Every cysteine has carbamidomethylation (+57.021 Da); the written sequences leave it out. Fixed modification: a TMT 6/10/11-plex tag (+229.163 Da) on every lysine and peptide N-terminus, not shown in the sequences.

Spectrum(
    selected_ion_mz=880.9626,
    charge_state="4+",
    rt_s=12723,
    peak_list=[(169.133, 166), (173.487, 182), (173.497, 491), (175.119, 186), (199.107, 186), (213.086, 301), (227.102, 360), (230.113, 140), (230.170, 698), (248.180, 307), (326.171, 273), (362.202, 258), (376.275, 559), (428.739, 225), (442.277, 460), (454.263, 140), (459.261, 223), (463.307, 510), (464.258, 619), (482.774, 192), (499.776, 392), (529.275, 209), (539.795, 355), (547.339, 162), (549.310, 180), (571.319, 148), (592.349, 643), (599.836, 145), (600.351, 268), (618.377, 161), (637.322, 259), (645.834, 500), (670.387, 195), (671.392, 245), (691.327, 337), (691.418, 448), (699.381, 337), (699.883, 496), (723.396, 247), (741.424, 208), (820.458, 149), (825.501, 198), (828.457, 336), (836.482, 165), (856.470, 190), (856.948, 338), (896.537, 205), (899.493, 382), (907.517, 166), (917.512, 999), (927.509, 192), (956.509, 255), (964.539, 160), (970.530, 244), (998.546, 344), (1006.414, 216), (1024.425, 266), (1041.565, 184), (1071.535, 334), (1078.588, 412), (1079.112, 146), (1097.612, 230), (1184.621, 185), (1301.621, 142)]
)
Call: M[Oxidation]QGEMDSLLDPQKLEAITEPEVESK
Confidence in the match: 0.85
Competing matches: other - 0.15
Molecular formula: C143[13C]12H257N32[15N]3O52S2
Precursor error: -2.4 ppm
Matched intensity: 31%
Backbone bonds with an ion: 8 of 24
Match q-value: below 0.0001
Fragment annotation:
* 376.275 = y(1)
* 463.307 = y(2)
* 592.349 = y(3)
* 691.418 = y(4)
* 820.458 = y(5)
* 917.512 = y(6)
* 459.261 = y(6)++
* 691.327 = b(4)
* 1024.425 = b(7)
* 1006.414 = b(7)-H2O
* 1301.621 = b(10)-CH4SO
* 326.171 = LDP internal
* 825.501 = PQKLE internal
* 896.537 = PQKLEA internal
* 230.170 = cleaved tag
Further peaks fit a co-eluting peptide: AVAEAGQAAVTQAAEAAASAVEPVAR, charge 3, m/z 880.14; its peaks: y(1) 175.119, y(4) 442.277, y(5) 571.319, b(4) 600.351, y(6) 670.387, b(5) 671.392, y(7) 741.424, y(8) 828.457, b(7) 856.470, y(9) 899.493, b(8) 927.509, y(10) 970.530, b(9) 998.546, y(11) 1041.565, b(10) 1097.612

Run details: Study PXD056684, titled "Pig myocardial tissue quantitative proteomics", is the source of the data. The sample comes from Sus scrofa domesticus. Experimental condition: strain: Large White; material: myocardial tissue. Protease used: trypsin. MS instrument: Orbitrap Fusion | fragmentation: HCD.